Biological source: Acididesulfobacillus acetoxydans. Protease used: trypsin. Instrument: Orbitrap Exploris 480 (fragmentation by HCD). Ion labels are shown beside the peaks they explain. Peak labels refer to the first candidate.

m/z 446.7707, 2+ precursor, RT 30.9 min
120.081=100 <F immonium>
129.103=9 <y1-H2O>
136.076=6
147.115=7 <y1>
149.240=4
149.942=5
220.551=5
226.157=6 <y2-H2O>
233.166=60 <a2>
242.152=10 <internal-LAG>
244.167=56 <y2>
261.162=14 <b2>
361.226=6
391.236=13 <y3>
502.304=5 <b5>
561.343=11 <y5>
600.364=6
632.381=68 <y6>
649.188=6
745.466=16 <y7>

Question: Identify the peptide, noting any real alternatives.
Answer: FLAGLFPK
How sure: high

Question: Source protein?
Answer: Sporulation integral membrane protein YtvI (DEACI_1767, A0A8S0W4P4), residues 201 to 208.